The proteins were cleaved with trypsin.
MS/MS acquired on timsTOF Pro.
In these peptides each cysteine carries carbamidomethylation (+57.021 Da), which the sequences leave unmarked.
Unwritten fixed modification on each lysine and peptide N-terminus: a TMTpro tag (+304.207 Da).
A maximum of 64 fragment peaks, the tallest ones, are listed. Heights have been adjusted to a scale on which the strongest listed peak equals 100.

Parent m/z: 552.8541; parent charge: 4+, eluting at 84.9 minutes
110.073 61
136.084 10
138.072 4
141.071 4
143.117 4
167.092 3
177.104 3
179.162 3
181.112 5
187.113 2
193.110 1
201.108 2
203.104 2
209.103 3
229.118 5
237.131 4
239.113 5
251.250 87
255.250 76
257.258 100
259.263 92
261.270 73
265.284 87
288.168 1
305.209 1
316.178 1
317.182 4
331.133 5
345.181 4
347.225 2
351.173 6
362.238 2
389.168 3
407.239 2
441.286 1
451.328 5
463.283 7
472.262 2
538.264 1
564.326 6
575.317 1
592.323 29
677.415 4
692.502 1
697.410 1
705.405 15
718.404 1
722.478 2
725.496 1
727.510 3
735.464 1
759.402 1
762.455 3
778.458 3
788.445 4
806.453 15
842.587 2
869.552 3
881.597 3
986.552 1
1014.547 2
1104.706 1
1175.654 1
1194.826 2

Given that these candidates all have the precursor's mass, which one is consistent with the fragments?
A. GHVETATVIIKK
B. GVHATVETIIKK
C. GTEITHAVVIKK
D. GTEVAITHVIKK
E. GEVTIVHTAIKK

GTEITHAVVIKK, listed as C.

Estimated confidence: very high
Marked peaks:
m/z 110.073: immonium H
m/z 362.238: b1
m/z 451.328: y1
m/z 463.283: b2
m/z 472.262: b6(2+)
m/z 564.326: a3
m/z 592.323: b3
m/z 677.415: a4
m/z 705.405: b4
m/z 778.458: a5
m/z 788.445: b5-H2O
m/z 806.453: b5
m/z 986.552: a7
m/z 1014.547: b7
m/z 1194.826: y5